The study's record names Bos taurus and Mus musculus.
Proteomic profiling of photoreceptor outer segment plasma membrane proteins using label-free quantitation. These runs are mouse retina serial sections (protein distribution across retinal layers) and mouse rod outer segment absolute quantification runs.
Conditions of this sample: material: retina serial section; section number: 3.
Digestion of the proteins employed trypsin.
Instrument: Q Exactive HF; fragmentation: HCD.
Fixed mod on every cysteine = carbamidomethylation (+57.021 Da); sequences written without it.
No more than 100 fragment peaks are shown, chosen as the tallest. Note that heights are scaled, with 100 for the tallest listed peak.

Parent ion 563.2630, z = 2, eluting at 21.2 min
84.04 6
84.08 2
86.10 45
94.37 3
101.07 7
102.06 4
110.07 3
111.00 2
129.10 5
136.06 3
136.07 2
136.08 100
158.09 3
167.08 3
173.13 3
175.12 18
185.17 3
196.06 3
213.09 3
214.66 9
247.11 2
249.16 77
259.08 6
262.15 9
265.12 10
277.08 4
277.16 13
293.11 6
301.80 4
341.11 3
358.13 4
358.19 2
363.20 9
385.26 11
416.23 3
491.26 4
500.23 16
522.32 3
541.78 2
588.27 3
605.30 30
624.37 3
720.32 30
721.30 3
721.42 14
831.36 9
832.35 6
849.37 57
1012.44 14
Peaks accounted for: 175.12 y_1 +R, 262.15 y_2 +S, 363.20 y_3 +T, 491.26 y_4 +Q, 605.30 y_5 +N, 720.32 y_6 +D, 849.37 y_7 +E, 1012.44 y_8 +Y, 277.16 b_2 +LY, 158.09 y_1-NH3, 588.27 y_5-NH3, 831.36 y_7-H2O, 832.35 y_7-NH3, 249.16 a_2, 265.12 int. YE-CO, 293.11 int. YE, 358.13 int. DNQ, 84.04 immonium E-H2O, 86.10 immonium L/I, 101.07 immonium Q, 102.06 immonium E, 136.08 immonium Y
Call: LYEDNQTSR [99%]
Elemental formula: C46H72N14O19
Theoretical neutral mass: 1124.5098 Da
Precursor mass error: +1.4 ppm
Explained intensity: 79%
Backbone bonds with an ion: 8 of 8
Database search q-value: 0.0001
Residues whose order the peaks leave open: none